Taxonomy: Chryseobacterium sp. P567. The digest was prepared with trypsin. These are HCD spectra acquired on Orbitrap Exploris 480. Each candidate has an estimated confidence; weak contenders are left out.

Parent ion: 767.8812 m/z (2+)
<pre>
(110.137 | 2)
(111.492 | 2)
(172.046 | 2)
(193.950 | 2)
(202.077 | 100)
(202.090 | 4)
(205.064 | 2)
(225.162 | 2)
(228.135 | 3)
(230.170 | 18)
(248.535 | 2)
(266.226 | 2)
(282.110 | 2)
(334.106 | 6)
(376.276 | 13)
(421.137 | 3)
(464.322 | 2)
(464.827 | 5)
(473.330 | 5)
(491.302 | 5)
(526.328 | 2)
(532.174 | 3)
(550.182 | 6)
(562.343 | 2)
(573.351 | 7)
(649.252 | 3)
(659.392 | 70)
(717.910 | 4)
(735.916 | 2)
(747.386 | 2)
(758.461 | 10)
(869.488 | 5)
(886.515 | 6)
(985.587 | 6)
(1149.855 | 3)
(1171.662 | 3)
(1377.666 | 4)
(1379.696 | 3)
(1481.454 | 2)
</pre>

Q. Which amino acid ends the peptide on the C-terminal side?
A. That is lysine (K).

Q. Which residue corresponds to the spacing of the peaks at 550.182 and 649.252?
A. Taking the difference yields 99.070, in agreement with valine (V), residue mass 99.068.

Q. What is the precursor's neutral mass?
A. (m/z − 1.00728) × 2 = 1533.748 Da.

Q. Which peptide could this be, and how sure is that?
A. DTM[+15.9949]GEVQVPADK[+229.1629] (prob. 0.99)

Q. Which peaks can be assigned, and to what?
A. 659.39 (y4), 230.17 (tag ion), 376.28 (y1), 758.46 (y5), 886.52 (y6), 550.18 (b5), 985.59 (y7), 334.11 (M[+15.9949]GE internal), 869.49 (y6-NH3), 491.30 (y2), 649.25 (b6), 228.14 (VQ internal), 532.17 (b5-H2O), 1171.66 (y9), 421.14 (b4), 562.34 (y3), 205.06 (M[+15.9949]G internal)

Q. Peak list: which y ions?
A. y1, y2, y3, y4, y5, y6, y7 and y9.